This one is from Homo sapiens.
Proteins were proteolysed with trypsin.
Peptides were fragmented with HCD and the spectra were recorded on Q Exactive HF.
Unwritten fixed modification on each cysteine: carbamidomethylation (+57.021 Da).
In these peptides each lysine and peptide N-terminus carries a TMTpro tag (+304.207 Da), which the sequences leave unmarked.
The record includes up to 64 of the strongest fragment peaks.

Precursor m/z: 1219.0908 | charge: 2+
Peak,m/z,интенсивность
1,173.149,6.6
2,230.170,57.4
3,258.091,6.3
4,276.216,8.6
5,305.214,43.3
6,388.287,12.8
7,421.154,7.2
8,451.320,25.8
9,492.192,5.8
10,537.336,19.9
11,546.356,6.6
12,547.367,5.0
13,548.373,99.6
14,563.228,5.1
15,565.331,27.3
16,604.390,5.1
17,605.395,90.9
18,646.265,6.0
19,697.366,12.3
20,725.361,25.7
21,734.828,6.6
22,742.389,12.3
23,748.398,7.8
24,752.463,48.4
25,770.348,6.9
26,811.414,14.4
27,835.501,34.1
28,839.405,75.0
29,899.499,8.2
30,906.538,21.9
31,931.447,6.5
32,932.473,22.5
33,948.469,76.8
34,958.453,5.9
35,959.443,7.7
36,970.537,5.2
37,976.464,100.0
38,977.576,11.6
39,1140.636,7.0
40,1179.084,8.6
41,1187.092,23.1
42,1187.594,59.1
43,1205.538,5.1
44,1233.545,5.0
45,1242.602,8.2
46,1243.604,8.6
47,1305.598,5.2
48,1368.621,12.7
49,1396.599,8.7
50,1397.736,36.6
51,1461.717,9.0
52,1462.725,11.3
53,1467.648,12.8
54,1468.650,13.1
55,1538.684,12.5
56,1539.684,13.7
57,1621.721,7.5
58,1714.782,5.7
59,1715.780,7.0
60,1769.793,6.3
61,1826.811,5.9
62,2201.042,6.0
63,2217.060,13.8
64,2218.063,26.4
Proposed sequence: PYCNHPCYAAM[Oxidation]FGPK (99%)
PTMs: oxidation on M11; Error: -0.1 ppm; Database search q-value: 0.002; Source protein: Cysteine-rich protein 1 (CRIP1, P50238); Precursor neutral mass: 2436.167 Da
Peak assignments:
y1	451.320
y2	548.373
y3	605.395
y4	752.463
y5	899.499
y6	970.537
y10	1461.717
b2	565.331
b3	725.361
b4	839.405
b5	976.464
b7	1233.545
b8	1396.599
b9	1467.648
b10	1538.684
y5-64	835.501
y6-64	906.538
y7-64	977.576
y8-64	1140.636
b5-18	958.453
b5-17	959.443
b11-64	1621.721
a2	537.336
a3	697.366
a4	811.414
a5	948.469
a8	1368.621
parent-64^2+	1187.092
PC internal	258.091
PCY internal	421.154
PCYA internal	492.192
PCYAA internal	563.228
cleaved tag	305.214
parent-64^2+ 13C	1187.594
y10 13C	1462.725
b9 13C	1468.650
b10 13C	1539.684